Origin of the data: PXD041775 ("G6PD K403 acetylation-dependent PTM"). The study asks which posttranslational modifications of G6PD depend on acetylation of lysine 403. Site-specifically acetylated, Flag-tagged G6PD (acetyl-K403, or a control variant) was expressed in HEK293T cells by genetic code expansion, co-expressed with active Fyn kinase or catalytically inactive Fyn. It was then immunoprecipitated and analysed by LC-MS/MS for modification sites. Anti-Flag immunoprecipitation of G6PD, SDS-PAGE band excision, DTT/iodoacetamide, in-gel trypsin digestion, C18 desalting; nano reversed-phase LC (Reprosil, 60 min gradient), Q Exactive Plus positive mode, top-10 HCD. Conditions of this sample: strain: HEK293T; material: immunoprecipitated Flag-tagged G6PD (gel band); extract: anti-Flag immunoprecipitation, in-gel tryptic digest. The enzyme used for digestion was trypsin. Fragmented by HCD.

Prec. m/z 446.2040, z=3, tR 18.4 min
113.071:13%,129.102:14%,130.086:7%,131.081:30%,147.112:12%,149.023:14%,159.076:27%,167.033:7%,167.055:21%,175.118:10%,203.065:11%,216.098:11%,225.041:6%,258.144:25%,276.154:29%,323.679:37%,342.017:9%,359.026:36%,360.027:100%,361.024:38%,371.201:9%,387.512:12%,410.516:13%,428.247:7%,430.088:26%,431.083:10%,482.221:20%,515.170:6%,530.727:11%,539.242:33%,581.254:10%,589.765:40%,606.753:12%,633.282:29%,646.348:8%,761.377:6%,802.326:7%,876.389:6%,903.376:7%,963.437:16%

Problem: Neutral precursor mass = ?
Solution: That works out to 1335.590 Da: (m/z − 1.00728) × 3.

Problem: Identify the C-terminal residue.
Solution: Lysine, K.

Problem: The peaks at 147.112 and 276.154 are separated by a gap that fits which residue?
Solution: The distance between the peaks is 129.042, which fits the residue mass of glutamate (E), 129.043.

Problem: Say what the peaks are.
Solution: y1 +K = 147.112, y2 +E = 276.154, y5 +VRD = 646.348, y5^2 = 323.679, y6 +D = 761.377, y8 +SD = 963.437, y8^2 = 482.221, y9^2 +N = 539.242, y10^2 +T = 589.765, y11^2 +S = 633.282, b2 +AS = 159.076, y1-H2O = 129.102, y1-NH3 = 130.086, y2-H2O = 258.144, y9-NH3^2 = 530.727, y10-NH3^2 = 581.254, a2 = 131.081, internal SD = 203.065, internal TN = 216.098, internal DVR = 371.201

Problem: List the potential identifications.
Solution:
#1 ASTNSDDVRDEK	very high, 99%

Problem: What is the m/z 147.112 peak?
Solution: Identity of m/z 147.112: y1 - the last residue (K), charge 1+.